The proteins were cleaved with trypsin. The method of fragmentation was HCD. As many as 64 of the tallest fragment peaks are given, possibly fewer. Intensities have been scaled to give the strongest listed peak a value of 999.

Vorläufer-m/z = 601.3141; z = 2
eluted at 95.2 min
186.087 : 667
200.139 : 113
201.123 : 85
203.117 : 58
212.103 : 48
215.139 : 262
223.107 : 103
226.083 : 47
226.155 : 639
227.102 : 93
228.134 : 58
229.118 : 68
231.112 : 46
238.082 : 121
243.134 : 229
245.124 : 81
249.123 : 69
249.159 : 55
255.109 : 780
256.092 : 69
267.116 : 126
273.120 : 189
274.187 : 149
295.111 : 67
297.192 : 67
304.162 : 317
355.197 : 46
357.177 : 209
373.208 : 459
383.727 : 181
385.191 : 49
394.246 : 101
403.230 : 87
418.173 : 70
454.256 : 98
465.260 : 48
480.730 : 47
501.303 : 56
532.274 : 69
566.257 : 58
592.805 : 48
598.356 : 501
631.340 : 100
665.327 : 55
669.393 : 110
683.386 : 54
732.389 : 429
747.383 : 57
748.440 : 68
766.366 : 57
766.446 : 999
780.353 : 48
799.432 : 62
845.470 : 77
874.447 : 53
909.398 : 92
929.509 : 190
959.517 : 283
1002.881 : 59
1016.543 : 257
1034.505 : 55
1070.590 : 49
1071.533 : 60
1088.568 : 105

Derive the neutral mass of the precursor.
1200.614 Da, where the mass equals 2 times (m/z − 1.00728).

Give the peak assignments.
766.446 (y7), 255.109 (b3-H2O), 186.087 (b2), 226.155 (internal PK), 598.356 (y5), 373.208 (y3), 1016.543 (y9), 929.509 (y8), 273.120 (b3), 383.727 (y7++), 669.393 (y6), 394.246 (internal PAPK), 227.102 (internal PE), 245.124 (a3), 418.173 (b4-H2O), 256.092 (b3-NH3), 748.440 (y7-H2O), 297.192 (internal APK), 501.303 (y4), 465.260 (y8++), 592.805 (precursor-NH3++), 355.197 (y3-H2O)

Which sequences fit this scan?
NASYPAPKPEK
Certainty: 99%

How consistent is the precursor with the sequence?
Taking 601.3142 as the calculated m/z, the error equals -0.2 ppm.